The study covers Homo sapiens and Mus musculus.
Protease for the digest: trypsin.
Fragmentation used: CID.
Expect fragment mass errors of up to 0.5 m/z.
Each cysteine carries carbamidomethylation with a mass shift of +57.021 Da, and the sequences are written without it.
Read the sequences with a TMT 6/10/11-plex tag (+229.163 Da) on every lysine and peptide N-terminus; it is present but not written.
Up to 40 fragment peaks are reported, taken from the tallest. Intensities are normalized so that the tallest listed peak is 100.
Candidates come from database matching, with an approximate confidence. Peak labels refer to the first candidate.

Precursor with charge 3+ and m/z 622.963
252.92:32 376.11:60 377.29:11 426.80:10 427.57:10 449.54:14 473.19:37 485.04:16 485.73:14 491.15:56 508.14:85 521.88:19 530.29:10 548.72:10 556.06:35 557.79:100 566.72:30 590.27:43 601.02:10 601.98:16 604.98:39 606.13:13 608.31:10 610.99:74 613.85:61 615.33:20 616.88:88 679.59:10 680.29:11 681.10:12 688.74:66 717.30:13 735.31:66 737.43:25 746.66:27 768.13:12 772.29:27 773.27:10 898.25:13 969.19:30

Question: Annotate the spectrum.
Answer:
  376.11 y1 +K
  491.15 y2 +D
  735.31 y4 +DE
  898.25 y5 +Y
  449.54 y5 2+
  521.88 y7 2+ +GS
  681.10 b4
  768.13 b5 +S
  969.19 b8 +GGS
  485.04 b8 2+
  566.72 b9 2+ +Y
  688.74 b11 2+ +DE
  746.66 b12 2+ +D
  717.30 y4-H2O
  557.79 b9-H2O 2+
  615.33 b10-H2O 2+
  737.43 b12-H2O 2+ or y12 2+
  616.88 precursor-H2O 3+
  377.29 y1 iso1

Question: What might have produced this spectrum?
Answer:
- YSNSSGGSYDEDK - firm, 99%

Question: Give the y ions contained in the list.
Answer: y1, y2, y4, y5 and y7.

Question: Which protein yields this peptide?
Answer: Protein furry homolog (FRY, Q5TBA9, Homo sapiens), residues 1576 to 1588; number of other genes with the same peptide: 1.

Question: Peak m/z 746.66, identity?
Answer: mz=746.66; ion=b12 2+; description=the first 12 residues (YSNSSGGSYDED), charge 2+